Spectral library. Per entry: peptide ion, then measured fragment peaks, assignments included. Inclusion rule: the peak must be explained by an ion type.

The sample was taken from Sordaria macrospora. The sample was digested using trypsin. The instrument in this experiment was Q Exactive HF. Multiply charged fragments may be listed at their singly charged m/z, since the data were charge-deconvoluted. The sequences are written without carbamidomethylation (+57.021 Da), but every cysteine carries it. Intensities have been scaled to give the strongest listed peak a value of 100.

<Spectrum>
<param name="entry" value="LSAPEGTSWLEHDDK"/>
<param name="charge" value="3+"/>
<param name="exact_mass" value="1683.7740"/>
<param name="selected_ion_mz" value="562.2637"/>
<productMz>129.102 130.087 131.081 141.102 147.113 159.076 159.092 169.098 173.129 183.113 187.071 199.108 201.123 227.103 253.093 254.151 262.140 284.125 377.165 385.170 514.227 594.266 625.258 643.269 756.351 942.433 1029.466 1187.532 1298.565 1316.580 1395.611 1413.629</productMz>
<h>24 11 7 11 21 13 15 8 43 56 7 28 31 30 7 26 33 14 15 6 33 6 11 28 22 15 19 39 15 8 18 100</h>
<label>"y1-H2O" "y1-NH3" "internal SA-CO" "internal AP-CO" "y1" "internal SA" "Imm-W" "internal AP" "a2" "b2-H2O" "internal EG" "internal PE-CO" "b2" "internal PE" "internal HD" "b3-H2O" "y2" "internal PEG" "y3" "internal SAPE" "y4" "y10 2+" "y5-H2O" "y5" "y6" "y7" "y8" "y10" "y11-H2O" "y11" "y12-H2O" "y12"</label>
</Spectrum>
Estimated confidence: 0.99

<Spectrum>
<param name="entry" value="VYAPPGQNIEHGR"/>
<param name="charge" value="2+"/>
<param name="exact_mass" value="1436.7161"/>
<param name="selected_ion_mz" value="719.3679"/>
<productMz>110.072 136.076 141.102 169.098 175.119 232.141 235.144 263.139 334.176 369.200 498.241 543.780 725.372 910.451 990.478 1007.503 1087.534 1104.555 1175.591</productMz>
<h>4 4 3 2 4 1 9 11 2 4 2 1 2 5 3 37 4 100 9</h>
<label>"Imm-H" "Imm-Y" "internal AP-CO" "internal AP" "y1" "y2" "a2" "b2" "b3" "y3" "y4" "y10-H2O 2+" "y6" "y8" "y9-NH3" "y9" "y10-NH3" "y10" "y11"</label>
</Spectrum>
Estimated confidence: 0.99

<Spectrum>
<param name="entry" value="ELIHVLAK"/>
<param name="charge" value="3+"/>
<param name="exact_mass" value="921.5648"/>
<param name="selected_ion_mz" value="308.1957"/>
<productMz>72.082 74.061 84.045 84.081 86.097 102.056 110.072 129.103 130.087 147.113 185.164 199.180 200.140 201.123 209.140 213.159 215.139 218.150 223.155 225.122 227.174 237.135 243.134 251.151 331.235 332.208 350.218 421.256 430.305 475.267 567.362 680.445</productMz>
<h>14 2 19 19 100 5 19 24 17 28 3 8 3 1 6 3 6 15 4 1 1 7 2 14 11 4 9 4 14 7 58 22</h>
<label>"Imm-V" "y1 2+" "Imm-E-H2O" "Imm-K-NH3" "Imm-L/I" "a1" "Imm-H" "y1-H2O" "y1-NH3" "y1" "internal VL-CO" "internal LI-CO" "y2-H2O" "y2-NH3" "internal HV-CO" "internal VL" "a2" "y2" "internal IH-CO" "b2-H2O" "internal LI" "internal HV" "b2" "internal IH" "y3" "y6-NH3 2+" "internal IHV" "internal HVLA" "y4" "b4-H2O" "y5" "y6"</label>
</Spectrum>
Estimated confidence: 0.99

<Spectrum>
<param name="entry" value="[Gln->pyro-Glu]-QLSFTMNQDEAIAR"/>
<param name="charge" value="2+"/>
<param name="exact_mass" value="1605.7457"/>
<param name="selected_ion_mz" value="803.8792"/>
<productMz>120.081 173.128 175.119 197.128 201.124 207.112 221.129 231.113 235.107 246.156 249.123 312.155 318.145 336.155 359.240 430.278 431.227 441.212 459.225 524.250 542.262 559.321 560.268 673.298 674.349 785.376 899.420 916.449 1030.462 1047.489 1131.507 1148.537</productMz>
<h>71 8 24 5 8 15 6 10 6 43 11 18 30 12 13 21 7 13 10 6 53 23 31 5 34 8 13 100 11 71 8 50</h>
<label>"Imm-F" "internal LS-CO" "y1" "a2" "internal LS" "b2-H2O" "internal FT-CO" "internal FT-H2O" "internal SF" "y2" "internal FT" "b3" "internal SFT-H2O" "internal SFT" "y3" "y4" "a4" "b4-H2O" "b4" "y9 2+" "b5-H2O" "y5" "b5" "b6-H2O" "y6" "y7-NH3" "y8-NH3" "y8" "y9-NH3" "y9" "y10-NH3" "y10"</label>
</Spectrum>
Estimated confidence: 0.99